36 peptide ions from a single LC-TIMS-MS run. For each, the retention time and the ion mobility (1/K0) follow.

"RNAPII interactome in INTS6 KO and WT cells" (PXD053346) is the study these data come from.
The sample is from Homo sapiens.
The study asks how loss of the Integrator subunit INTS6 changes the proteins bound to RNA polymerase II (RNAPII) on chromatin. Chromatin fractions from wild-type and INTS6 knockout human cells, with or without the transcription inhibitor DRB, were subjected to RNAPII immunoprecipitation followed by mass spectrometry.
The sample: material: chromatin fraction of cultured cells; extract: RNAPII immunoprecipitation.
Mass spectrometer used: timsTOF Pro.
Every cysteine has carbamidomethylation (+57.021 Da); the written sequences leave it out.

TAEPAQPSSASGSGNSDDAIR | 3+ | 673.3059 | 11.6 min | 0.819
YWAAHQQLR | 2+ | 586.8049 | 12.6 min | 0.875
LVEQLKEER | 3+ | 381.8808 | 11.2 min | 0.731
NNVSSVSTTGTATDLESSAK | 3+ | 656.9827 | 16.9 min | 0.905
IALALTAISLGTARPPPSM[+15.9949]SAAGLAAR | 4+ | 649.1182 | 34.6 min | 0.917
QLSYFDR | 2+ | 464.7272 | 19.1 min | 0.792
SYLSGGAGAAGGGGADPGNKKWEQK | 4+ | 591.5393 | 13.8 min | 0.870
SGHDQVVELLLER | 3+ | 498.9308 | 30.6 min | 0.783
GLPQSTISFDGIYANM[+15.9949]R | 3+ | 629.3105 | 31.0 min | 0.874
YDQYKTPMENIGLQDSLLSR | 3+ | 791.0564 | 31.6 min | 0.917
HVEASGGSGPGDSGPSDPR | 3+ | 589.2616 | 7.4 min | 0.789
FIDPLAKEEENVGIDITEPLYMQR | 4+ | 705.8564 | 39.8 min | 0.931
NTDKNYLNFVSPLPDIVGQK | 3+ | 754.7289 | 35.7 min | 0.878
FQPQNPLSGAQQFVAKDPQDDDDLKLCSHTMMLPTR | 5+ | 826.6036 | 31.5 min | 1.021
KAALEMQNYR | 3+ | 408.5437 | 13.0 min | 0.732
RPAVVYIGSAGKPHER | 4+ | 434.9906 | 10.7 min | 0.751
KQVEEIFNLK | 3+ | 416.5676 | 22.5 min | 0.724
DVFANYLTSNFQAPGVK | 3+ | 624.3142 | 37.4 min | 0.833
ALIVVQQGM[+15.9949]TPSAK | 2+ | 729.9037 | 19.5 min | 0.961
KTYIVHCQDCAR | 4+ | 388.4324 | 7.8 min | 0.717
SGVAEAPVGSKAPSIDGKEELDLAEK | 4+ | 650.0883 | 21.6 min | 0.911
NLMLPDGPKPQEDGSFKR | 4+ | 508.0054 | 19.9 min | 0.780
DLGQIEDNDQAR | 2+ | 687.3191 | 15.9 min | 0.919
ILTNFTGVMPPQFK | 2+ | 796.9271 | 35.1 min | 1.022
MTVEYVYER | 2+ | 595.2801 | 21.0 min | 0.890
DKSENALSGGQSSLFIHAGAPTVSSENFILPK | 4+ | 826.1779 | 33.4 min | 1.070
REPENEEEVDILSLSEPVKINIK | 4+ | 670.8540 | 32.6 min | 0.884
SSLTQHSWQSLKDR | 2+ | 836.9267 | 14.9 min | 1.088
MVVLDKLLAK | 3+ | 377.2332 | 28.7 min | 0.699
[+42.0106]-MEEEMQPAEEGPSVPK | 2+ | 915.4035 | 26.0 min | 1.081
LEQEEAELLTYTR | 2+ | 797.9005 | 27.7 min | 1.031
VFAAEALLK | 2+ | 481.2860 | 29.2 min | 0.809
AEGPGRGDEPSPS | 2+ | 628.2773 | 7.8 min | 0.855
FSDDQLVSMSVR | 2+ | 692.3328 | 27.0 min | 0.941
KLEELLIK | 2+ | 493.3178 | 20.9 min | 0.828
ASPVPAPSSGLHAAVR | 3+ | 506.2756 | 16.3 min | 0.838